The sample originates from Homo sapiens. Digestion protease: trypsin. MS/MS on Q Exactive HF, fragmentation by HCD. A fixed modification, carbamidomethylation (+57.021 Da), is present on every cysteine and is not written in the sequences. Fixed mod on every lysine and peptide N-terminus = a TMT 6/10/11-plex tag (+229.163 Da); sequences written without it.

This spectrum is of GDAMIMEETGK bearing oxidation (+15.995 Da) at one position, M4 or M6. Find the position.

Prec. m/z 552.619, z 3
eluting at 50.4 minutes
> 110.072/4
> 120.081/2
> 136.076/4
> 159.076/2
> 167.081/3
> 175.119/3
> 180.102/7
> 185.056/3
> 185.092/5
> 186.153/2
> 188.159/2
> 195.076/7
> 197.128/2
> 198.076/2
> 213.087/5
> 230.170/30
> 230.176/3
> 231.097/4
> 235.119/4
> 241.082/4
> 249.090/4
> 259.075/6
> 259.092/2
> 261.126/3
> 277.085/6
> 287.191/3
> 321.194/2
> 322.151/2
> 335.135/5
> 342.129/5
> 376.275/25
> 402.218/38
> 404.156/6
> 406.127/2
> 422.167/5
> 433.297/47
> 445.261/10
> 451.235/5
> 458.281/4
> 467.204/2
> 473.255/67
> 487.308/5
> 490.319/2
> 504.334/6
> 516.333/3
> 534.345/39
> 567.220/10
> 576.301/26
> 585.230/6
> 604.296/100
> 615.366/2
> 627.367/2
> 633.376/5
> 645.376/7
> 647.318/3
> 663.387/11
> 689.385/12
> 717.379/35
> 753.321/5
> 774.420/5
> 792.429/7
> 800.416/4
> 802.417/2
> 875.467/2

When tested against b4 at 604.296 and b5 at 717.379, the placement at M6 holds and the placement at M4 does not. Site assignment: M6 (GDAMIM[+15.9949]EETGK).

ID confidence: confident, 99%
Peak labels:
- 376.275: y1
- 433.297: y2
- 534.345: y3
- 663.387: y4
- 792.429: y5
- 287.191: b1
- 402.218: b2
- 473.255: b3
- 604.296: b4
- 717.379: b5
- 516.333: y3-H2O
- 645.376: y4-H2O
- 774.420: y5-H2O
- 875.467: y6-CH4SO
- 800.416: b6-CH4SO
- 445.261: a3
- 576.301: a4
- 689.385: a5
- 159.076: int TG
- 213.087: int ET-H2O
- 231.097: int ET
- 241.082: int EE-H2O
- 249.090: int M[+15.9949]E-CO
- 259.075: int M[+15.9949]E-H2O
- 259.092: int EE
- 261.126: int IM[+15.9949]
- 277.085: int M[+15.9949]E
- 406.127: int M[+15.9949]EE
- 230.170: cleaved tag